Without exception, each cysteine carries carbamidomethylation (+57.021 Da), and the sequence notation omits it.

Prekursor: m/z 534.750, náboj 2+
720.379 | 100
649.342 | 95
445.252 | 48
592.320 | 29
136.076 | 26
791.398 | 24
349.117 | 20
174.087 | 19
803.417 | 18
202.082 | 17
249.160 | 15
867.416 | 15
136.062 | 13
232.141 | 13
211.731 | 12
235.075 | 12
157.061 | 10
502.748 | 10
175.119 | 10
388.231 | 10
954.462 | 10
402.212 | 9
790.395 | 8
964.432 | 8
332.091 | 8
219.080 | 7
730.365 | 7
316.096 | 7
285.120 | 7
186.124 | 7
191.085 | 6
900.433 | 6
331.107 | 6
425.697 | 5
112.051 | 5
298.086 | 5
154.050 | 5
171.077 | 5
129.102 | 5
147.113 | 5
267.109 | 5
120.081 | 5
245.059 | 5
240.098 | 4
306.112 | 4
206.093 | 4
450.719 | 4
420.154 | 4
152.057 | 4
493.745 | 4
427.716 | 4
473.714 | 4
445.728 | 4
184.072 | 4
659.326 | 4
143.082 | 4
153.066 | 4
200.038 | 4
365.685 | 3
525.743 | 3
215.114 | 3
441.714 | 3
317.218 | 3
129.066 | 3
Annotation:
175.119  y1 +R
232.141  y2 +G
388.231  y4 +GV
445.252  y5 +G
592.320  y6 +F
649.342  y7 +G
720.379  y8 +A
867.416  y9 +M(ox)
202.082  b2 +NS
349.117  b3 +M(ox)
420.154  b4 +A
215.114  y2-NH3
803.417  y9-CH4SO
425.697  y9-NH3²⁺
184.072  b2-H2O
285.120  b3-CH4SO
331.107  b3-H2O
332.091  b3-NH3
174.087  a2
502.748  precursor-CH4SO²⁺
525.743  precursor-H2O²⁺
129.066  int(AG)
191.085  int(M(ox)A-CO)
219.080  int(M(ox)A)
235.075  int(SM(ox))
306.112  int(SM(ox)A)
120.081  Imm-F
Putative IDs: {"NSM(ox)AGFGGVGR": "99%"}
Chemical formula: C43H69N15O15S | Bonds covered: 8 of 10 | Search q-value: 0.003 | Organism: Mus musculus | Observed mass: 1067.485 Da | Termini: one end was not made by the enzyme | Order not shown by the fragments: N1-S2, G8-V9

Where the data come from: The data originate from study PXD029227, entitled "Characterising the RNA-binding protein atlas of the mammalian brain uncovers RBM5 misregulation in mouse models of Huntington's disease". The sample analysed here came from Mus musculus. Conditions of this sample: material: brain hemisphere dissociated cells; genotype: wild type (R6/2 littermate); treatment: UV cross-linked (254 nm); extract: oligo(dT) pull-down of RNA-bound peptides; method: Q Exactive HF, C18 nanoLC, DDA. Enzymatic digestion was performed using trypsin. Fragmentation by HCD.